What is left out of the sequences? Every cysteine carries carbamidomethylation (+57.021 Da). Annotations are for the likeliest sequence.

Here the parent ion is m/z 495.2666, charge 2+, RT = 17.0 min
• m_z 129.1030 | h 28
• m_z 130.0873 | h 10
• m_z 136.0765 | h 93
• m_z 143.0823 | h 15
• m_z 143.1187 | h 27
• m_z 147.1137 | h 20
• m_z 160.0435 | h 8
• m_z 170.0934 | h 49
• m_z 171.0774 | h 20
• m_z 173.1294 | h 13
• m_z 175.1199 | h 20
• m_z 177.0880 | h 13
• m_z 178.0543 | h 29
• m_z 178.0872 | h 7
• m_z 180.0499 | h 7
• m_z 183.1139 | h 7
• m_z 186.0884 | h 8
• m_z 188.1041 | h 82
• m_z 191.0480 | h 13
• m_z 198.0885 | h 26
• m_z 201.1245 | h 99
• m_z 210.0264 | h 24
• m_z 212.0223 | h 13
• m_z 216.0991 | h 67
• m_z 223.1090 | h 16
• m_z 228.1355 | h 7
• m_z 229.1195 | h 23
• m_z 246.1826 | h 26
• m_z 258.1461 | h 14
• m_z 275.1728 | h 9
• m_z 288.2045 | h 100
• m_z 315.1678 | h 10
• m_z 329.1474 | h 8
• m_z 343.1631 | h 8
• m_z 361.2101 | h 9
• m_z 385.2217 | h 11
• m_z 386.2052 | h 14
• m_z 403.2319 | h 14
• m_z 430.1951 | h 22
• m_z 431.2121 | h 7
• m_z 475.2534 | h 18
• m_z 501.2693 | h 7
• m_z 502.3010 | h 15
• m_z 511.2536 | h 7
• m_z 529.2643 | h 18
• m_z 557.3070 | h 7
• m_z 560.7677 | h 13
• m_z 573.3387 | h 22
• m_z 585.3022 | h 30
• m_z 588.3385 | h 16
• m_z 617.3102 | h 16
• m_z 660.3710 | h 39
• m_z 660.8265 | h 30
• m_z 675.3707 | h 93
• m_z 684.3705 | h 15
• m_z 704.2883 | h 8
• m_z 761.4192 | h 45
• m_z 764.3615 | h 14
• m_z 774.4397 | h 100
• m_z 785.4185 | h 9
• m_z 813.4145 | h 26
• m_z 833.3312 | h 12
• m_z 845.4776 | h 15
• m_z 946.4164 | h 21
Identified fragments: 147.1137 (y1 +K), 275.1728 (y2 +Q), 403.2319 (y3 +Q), 502.3010 (y4 +V), 573.3387 (y5 +A), 660.3710 (y6 +S), 761.4192 (y7 +T), 229.1195 (b2 +DL), 129.1030 (y1-18), 130.0873 (y1-17), 258.1461 (y2-17), 385.2217 (y3-18), 386.2052 (y3-17), 201.1245 (a2)
Proposed peptide: DLTSAVQQK (very high, 99%)
Modified residues: none | Calculated monoisotopic mass: 988.5189 Da | Mass error: -0.3 ppm | Share of listed intensity explained: 23% | Bonds covered: 7 of 8 | Protein: Similar to Tpr region of human peroxisomal targeting signal-1 receptor Pex5 (KsCSTR_11710, Q1PYD6) | Neutral mass: 988.519 Da | Order not shown by the fragments: D1-L2

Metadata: In terms of species, the sample is from Candidatus Kuenenia stuttgartensis. Sample conditions: run type: fraction series; strain: CSTR1; material: cell extract; extract: size exclusion fraction F4 (0.5 mL); fraction: F4. The protein sample was treated with trypsin for digestion. Acquisition details: instrument Orbitrap Fusion, fragmentation HCD.